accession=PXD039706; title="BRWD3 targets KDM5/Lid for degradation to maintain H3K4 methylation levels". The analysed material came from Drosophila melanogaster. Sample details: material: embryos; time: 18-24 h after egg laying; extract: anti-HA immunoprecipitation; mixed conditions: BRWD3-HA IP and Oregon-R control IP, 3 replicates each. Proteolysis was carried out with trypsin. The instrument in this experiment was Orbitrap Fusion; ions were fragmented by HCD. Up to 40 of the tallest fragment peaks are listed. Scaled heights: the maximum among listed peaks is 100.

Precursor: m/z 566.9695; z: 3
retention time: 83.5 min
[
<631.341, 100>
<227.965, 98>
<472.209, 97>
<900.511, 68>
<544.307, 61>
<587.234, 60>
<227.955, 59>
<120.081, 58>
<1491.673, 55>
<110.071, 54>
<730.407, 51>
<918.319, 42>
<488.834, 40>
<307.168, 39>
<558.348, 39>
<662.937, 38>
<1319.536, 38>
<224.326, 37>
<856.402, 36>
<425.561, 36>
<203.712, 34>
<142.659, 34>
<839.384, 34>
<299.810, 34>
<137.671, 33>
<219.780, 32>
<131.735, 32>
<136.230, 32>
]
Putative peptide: [+229.1629]-WQSVLGVLDHC[+57.0215]R (very high)
Modifications: a TMT 6/10/11-plex tag on the N-terminus and carbamidomethylation on C11 | Mass error: -0.5 ppm | Cleavages seen: 7 of 11 | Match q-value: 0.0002 | Measured neutral mass: 1697.887 Da
What each peak is:
[
<631.341, 100> "b3"
<227.965, 98> "none"
<472.209, 97> "y3"
<900.511, 68> "b6"
<544.307, 61> "b2"
<587.234, 60> "y4"
<227.955, 59> "none"
<120.081, 58> "none"
<1491.673, 55> "none"
<110.071, 54> "imm H"
<730.407, 51> "b4"
<918.319, 42> "none"
<488.834, 40> "none"
<307.168, 39> "none"
<558.348, 39> "none"
<662.937, 38> "none"
<1319.536, 38> "none"
<224.326, 37> "none"
<856.402, 36> "y7"
<425.561, 36> "none"
<203.712, 34> "none"
<142.659, 34> "none"
<839.384, 34> "y7-NH3"
<299.810, 34> "none"
<137.671, 33> "none"
<219.780, 32> "none"
<131.735, 32> "none"
<136.230, 32> "none"
]